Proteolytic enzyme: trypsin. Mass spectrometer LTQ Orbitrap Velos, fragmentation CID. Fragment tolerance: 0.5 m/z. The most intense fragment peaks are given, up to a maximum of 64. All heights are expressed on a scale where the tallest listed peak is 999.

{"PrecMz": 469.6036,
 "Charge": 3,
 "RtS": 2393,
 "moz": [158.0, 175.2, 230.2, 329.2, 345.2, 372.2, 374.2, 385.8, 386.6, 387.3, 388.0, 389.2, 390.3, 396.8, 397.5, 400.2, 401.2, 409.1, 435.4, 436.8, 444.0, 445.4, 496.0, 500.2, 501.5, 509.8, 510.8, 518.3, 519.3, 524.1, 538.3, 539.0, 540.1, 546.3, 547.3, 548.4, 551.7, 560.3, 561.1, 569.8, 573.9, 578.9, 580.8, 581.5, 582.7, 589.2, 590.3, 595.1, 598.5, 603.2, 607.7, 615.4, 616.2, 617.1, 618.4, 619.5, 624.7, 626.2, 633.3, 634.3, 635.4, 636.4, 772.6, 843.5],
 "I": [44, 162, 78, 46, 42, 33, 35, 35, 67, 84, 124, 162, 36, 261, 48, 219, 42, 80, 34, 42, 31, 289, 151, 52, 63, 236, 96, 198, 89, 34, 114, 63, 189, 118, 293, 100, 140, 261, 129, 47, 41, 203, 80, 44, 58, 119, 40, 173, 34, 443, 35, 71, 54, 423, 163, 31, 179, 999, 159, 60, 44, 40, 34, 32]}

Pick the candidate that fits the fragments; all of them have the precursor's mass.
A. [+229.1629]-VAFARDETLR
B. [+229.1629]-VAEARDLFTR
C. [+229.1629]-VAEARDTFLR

A, that is, [+229.1629]-VAFARDETLR. Matched b and y ions per candidate: 14 for A, 5 for B and 7 for C.

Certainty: almost certain
Labelled peaks:
  175.2 y1
  329.2 b1
  388.0 b5++
  389.2 y3
  390.3 y3 isotope
  400.2 b2
  401.2 b2 isotope
  445.4 b6++
  500.2 y4-H2O
  509.8 b7++
  518.3 y4
  540.1 y9++
  547.3 b3
  548.4 b3 isotope
  560.3 b8++
  617.1 b9++
  618.4 b4
  619.5 b4 isotope
  633.3 y5
  634.3 y5 isotope